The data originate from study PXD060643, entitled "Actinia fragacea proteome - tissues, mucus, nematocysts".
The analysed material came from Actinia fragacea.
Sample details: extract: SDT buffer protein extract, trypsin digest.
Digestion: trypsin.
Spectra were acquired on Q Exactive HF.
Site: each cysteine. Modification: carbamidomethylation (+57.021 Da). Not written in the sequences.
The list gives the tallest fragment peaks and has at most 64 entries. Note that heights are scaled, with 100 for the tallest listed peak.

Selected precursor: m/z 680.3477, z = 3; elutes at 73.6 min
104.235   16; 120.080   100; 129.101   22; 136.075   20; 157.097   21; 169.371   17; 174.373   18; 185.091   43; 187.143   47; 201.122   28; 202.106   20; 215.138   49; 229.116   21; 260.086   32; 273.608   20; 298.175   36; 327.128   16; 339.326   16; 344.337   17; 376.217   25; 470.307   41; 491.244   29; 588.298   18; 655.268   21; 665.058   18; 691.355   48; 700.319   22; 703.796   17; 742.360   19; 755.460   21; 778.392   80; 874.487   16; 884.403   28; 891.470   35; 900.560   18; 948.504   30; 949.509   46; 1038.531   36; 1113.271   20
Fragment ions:
376.217 y4
491.244 y5
691.355 y7
778.392 y8
891.470 y9
1038.531 y10
260.086 b3
700.319 b7
129.101 y1-H2O
201.122 y2-NH3
884.403 b9-H2O
229.116 int DL
120.080 imm F
Candidates:
1) SGDLQQATTVFLSTVDGTAK (0.90)
Molecular formula: C87H143N23O33
Explained intensity: 44%
Protein match: Uncharacterized protein LOC116303960 (LOC116303960, A0A6P8IT64)
Protein positions: 1226-1245
Measured neutral mass: 2038.021 Da
Order not shown by the fragments: S1-D3, L4-A7, T8-V10, T14-V15, G17-K20